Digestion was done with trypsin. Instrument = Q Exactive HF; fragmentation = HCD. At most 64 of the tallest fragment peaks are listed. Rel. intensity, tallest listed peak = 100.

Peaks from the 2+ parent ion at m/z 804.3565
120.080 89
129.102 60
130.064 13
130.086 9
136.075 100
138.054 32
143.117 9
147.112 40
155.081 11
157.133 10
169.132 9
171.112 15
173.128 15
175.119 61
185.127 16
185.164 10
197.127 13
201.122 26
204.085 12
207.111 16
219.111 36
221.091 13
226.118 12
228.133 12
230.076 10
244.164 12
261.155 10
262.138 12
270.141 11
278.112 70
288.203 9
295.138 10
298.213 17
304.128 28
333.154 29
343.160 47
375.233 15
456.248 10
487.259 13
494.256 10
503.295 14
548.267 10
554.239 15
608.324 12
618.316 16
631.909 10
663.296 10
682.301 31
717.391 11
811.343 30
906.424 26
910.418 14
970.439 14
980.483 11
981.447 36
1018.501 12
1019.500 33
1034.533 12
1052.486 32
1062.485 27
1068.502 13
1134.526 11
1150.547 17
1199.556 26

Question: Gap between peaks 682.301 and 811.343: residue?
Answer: A residue mass of 129.043, that of glutamate (E), matches the observed gap of 129.042.

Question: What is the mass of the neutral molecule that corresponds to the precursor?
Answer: Result 1606.698 Da; calc: (m/z − 1.00728) × 2.

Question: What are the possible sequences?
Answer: YGGMFAAVEGAYEN(+0.98)K
Reliability: confident

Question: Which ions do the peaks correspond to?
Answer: y1 +K (147.112) | y2 +N(+0.98) (262.138) | y4 +YE (554.239) | y6 +GA (682.301) | y7 +E (811.343) | y8 +V (910.418) | y9 +A (981.447) | y10 +A (1052.486) | y11 +F (1199.556) | b2 +YG (221.091) | b3 +G (278.112) | y1-H2O (129.102) | y1-NH3 (130.086) | imm F (120.080) | imm Y (136.075)

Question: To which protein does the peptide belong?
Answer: Isoform LCRMP-1 of Dihydropyrimidinase-related protein 1 (CRMP1, Q14194-2), residues 32 to 46.

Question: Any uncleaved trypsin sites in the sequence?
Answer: No, none.

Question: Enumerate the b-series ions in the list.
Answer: b2 and b3.